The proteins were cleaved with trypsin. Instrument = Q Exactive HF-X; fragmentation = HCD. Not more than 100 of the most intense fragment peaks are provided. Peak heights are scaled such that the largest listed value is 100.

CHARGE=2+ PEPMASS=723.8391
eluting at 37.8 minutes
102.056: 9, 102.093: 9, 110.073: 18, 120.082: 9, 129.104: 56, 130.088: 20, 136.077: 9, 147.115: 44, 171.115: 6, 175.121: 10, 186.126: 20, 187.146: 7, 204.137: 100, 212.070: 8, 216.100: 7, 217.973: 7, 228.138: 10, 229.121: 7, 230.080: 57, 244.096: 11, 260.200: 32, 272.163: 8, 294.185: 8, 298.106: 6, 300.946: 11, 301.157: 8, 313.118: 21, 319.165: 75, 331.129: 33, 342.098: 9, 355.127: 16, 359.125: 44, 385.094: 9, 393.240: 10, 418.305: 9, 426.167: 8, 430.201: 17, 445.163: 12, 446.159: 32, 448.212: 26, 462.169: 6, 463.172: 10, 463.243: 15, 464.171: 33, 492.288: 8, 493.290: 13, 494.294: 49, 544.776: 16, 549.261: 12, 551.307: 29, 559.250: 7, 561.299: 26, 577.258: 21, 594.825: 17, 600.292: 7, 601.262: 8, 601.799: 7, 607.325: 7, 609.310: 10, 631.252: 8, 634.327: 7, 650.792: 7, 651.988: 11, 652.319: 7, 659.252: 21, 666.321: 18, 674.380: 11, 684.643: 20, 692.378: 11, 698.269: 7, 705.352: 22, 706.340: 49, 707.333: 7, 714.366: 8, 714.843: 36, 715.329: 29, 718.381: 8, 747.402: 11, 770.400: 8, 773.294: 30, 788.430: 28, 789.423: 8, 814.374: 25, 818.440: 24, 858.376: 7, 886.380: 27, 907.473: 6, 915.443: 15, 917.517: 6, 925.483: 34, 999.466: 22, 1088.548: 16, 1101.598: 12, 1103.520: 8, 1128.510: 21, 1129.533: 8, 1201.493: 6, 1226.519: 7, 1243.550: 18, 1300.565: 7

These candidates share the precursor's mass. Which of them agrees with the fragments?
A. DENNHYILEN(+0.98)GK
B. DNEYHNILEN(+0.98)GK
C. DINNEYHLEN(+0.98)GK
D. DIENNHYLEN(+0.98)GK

B: DNEYHNILEN(+0.98)GK.

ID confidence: almost certain, 99%
Matched peaks: 102.056 = immonium E | 110.073 = immonium H | 129.104 = y1-18 | 130.088 = y1-17 | 136.077 = immonium Y | 147.115 = y1 | 186.126 = y2-18 | 204.137 = y2 | 212.070 = b2-18 | 216.100 = int NE-28 | 228.138 = int NI | 230.080 = b2 | 244.096 = int NE | 301.157 = y3-18 | 319.165 = y3 | 331.129 = a3 | 342.098 = b3-17 | 359.125 = b3 | 430.201 = y4-18 | 448.212 = y4 | 463.243 = y8^2 | 544.776 = y9^2 | 561.299 = y5 | 600.292 = y10-18^2 | 609.310 = y10^2 | 631.252 = a5 | 650.792 = b11^2 | 659.252 = b5 | 666.321 = y11^2 | 674.380 = y6 | 714.843 = precursor-18^2 | 715.329 = precursor-17^2 | 773.294 = b6 | 788.430 = y7 | 886.380 = b7 | 907.473 = y8-18 | 925.483 = y8 | 999.466 = b8 | 1088.548 = y9 | 1128.510 = b9 | 1226.519 = b10-17 | 1243.550 = b10 | 1300.565 = b11